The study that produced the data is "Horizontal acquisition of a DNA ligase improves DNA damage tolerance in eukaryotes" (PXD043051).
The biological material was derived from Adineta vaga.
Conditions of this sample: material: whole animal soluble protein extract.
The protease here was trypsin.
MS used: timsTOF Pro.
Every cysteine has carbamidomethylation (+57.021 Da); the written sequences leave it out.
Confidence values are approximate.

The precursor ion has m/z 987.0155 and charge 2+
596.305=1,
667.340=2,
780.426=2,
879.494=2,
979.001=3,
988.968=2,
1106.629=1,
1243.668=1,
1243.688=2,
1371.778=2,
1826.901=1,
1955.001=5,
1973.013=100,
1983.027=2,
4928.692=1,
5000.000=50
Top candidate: [Gln->pyro-Glu]-QFVEDKHNLVLAQSYAK, 0.90
Modified residues: cyclisation to pyroglutamate on the N-terminus | Precursor mass error: +5.6 ppm | Matched intensity: 63% | Backbone bonds with an ion: 8 of 16 | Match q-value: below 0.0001 | Residues the ladder does not order: Q1-D5, N8-L9, Q13-A16
Annotated peaks: 1973.013 -> precursor | 1371.778 -> y12 | 879.494 -> y8 | 1243.688 -> y11 | 667.340 -> y6 | 780.426 -> y7 | 1106.629 -> y10 | 1826.901 -> b16 | 596.305 -> y5